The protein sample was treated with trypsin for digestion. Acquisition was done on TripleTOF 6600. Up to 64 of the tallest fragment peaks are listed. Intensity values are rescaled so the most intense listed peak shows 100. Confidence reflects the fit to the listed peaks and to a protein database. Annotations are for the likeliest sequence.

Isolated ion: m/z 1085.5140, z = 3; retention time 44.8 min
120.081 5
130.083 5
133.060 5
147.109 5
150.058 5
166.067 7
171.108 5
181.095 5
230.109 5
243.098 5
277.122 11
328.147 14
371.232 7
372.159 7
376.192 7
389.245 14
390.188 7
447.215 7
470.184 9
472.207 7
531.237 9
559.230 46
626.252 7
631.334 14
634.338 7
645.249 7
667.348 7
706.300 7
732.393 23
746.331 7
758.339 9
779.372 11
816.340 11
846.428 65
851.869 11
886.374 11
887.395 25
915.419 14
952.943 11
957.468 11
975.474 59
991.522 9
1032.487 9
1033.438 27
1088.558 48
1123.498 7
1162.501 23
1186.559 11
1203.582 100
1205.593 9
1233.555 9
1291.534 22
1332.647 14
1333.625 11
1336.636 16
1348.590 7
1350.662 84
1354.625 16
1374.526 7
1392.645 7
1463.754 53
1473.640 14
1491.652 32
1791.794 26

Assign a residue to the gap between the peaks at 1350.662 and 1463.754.
Gap 113.092: leucine or isoleucine (L/I), residue mass 113.084.

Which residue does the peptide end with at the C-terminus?
Lysine, K.

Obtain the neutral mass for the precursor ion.
The calculation (m/z − 1.00728) × 3 returns 3253.520 Da.

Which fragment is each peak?
389.245 = y3 +ELK, 631.334 = y5 +NQ, 732.393 = y6 +T, 846.428 = y7 +N, 975.474 = y8 +E, 1088.558 = y9 +L, 1203.582 = y10 +D, 1350.662 = y11 +F, 1463.754 = y12 +L, 559.230 = b5, 886.374 = b8 +PTE, 1033.438 = b9 +F, 1162.501 = b10 +E, 1291.534 = b11 +E, 1491.652 = b13 +TV, 746.331 = b13^2, 1791.794 = b16 +TQA, 952.943 = b17^2 +L, 371.232 = y3-18, 957.468 = y8-18, 1186.559 = y10-17, 1332.647 = y11-18, 1333.625 = y11-17, 1473.640 = b13-18, 851.869 = b15-18^2, 887.395 = b16-18^2, 472.207 = int(DLEN), 120.081 = imm. F

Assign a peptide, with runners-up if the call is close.
DKDAEPTEFEETVTQALFDLENTNQELK
Certainty: firm

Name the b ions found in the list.
b5, b8, b9, b10, b11, b13, b16 and b17.

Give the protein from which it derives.
40S ribosomal protein S7 (CEY00_Acc05871, A0A2R6RKR6), residues 11 to 38; it is shared, with other genes numbering 1.

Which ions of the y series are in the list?
y3, y5, y6, y7, y8, y9, y10, y11 and y12.

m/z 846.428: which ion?
m/z 846.428 corresponds to y7, i.e. the last 7 residues (NTNQELK), charge 1+.